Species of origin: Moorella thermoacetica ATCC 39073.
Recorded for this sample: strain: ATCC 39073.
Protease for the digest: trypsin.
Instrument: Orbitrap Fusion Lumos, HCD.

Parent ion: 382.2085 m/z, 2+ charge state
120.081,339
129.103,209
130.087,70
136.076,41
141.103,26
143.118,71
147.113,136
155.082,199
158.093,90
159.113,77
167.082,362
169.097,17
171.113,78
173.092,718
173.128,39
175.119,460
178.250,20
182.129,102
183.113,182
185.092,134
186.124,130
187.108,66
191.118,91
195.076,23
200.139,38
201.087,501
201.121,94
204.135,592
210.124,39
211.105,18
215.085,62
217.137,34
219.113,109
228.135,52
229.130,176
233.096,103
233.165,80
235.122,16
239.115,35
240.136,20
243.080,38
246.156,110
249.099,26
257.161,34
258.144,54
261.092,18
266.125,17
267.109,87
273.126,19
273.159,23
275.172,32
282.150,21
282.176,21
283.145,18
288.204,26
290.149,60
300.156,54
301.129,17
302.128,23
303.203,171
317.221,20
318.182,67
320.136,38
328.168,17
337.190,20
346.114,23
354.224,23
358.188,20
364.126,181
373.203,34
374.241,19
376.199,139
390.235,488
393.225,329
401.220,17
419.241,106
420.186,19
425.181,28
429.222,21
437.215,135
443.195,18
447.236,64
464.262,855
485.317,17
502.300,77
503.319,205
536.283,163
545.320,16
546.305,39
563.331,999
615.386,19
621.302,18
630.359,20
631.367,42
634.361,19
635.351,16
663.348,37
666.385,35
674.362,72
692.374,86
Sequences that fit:
- AEVAFAR, probability 99%
Modified residues: none
Molecular formula: C34H54N10O10
Intensity explained: 50%
Cleavages seen: 6 of 6
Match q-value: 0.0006
Measured neutral mass: 762.402 Da
Residues the ladder does not order: none
What each peak is: 175.12 (y_1) | 246.16 (y_2) | 393.23 (y_3) | 464.26 (y_4) | 563.33 (y_5) | 692.37 (y_6) | 201.09 (b_2) | 300.16 (b_3) | 158.09 (y_1-NH3) | 229.13 (y_2-NH3) | 376.20 (y_3-NH3) | 447.24 (y_4-NH3) | 546.31 (y_5-NH3) | 674.36 (y_6-H2O) | 173.09 (a_2) | 373.20 (precursor-H2O(2+)) | 143.12 (int. VA-CO) | 171.11 (int. VA) | 191.12 (int. AF-CO) | 219.11 (int. AF) | 290.15 (int. AFA) | 318.18 (int. VAF) | 120.08 (imm(F))